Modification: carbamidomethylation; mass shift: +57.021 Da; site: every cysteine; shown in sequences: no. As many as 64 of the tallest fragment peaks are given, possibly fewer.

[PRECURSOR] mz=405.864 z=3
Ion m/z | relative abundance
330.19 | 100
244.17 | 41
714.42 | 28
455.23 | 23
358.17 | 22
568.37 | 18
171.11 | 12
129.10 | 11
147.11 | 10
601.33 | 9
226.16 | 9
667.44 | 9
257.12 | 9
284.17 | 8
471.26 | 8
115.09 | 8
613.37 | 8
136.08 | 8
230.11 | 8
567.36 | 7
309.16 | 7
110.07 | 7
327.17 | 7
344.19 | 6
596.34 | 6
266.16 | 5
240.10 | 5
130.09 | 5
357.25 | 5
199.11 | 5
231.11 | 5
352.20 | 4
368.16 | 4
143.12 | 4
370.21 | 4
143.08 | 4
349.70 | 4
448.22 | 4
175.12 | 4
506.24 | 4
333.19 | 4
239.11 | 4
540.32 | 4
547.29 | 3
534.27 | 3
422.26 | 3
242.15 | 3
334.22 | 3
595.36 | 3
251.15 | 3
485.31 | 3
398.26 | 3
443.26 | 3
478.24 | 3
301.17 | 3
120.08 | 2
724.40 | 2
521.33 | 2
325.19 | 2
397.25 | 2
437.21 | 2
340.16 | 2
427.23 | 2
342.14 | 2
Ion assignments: immonium H at 110.07; immonium Y at 136.08; y1+ at 175.12; y3+ at 333.19; y4+ at 448.22; a5+ at 478.24; b5+ at 506.24; y5+ at 547.29
Assignment: HGPDVYVDSAR - probable

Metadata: Taxonomy: Mycobacterium tuberculosis H37Rv. Digested with trypsin. Analysis was carried out on Orbitrap Eclipse.